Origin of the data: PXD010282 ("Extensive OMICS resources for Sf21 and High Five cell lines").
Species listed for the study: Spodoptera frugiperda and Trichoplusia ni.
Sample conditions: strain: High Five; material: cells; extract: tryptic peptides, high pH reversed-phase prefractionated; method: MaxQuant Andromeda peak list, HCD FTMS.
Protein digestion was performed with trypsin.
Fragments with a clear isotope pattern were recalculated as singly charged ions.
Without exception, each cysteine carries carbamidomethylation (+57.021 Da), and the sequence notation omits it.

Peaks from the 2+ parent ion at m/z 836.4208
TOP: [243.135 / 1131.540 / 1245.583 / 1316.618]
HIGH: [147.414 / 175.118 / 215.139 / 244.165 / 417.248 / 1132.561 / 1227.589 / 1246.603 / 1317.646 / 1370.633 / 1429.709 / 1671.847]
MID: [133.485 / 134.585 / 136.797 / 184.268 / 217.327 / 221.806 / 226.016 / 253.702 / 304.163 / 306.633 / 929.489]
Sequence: LELANSDDLFHLER - very high
Chemical formula: C73H114N20O25
Monoisotopic mass: 1670.8264 Da
Share of listed intensity explained: 70%
Backbone bonds with an ion: 8 of 13
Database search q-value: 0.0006
Source protein: Eukaryotic translation initiation factor 3 subunit A (LOC113502878, A0A7E5WI27)
Location: 456-469
Taxon: Trichoplusia ni
Residues whose order the peaks leave open: L1-E2, S6-D7, D8-H11
Identified fragments: 175.118 y1+ | 304.163 y2+ | 417.248 y3+ | 929.489 y7+ | 1131.540 y9+ | 1245.583 y10+ | 1316.618 y11+ | 1429.709 y12+ | 243.135 b2+ | 1227.589 y10-H2O+ | 215.139 a2+ | 1671.847 p+